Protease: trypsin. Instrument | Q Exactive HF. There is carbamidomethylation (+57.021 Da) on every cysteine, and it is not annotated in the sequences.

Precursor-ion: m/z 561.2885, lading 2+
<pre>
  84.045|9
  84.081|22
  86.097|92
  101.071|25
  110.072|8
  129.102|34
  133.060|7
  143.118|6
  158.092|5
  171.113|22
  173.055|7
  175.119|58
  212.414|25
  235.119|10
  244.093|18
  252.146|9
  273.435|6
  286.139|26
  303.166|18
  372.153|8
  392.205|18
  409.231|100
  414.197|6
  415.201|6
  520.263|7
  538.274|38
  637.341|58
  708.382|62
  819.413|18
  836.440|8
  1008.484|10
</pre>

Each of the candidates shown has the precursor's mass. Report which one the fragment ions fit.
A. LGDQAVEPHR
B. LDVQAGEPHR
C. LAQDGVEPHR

A = LGDQAVEPHR. Counting the matched b and y ions gives 10 for A, 4 for B and 5 for C.

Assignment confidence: 99%
Fragment matches: 175.12 is y1, 409.23 is y3, 538.27 is y4, 637.34 is y5, 708.38 is y6, 836.44 is y7, 1008.48 is y9, 171.11 is b2, 286.14 is b3, 414.20 is b4, 158.09 is y1-NH3, 392.21 is y3-NH3, 520.26 is y4-H2O, 819.41 is y7-NH3, 143.12 is a2, 173.06 is internal GD, 235.12 is internal PH, 244.09 is internal DQ, 372.15 is internal GDQA, 84.05 is E-H2O immonium, 86.10 is L/I immonium, 101.07 is Q immonium, 110.07 is H immonium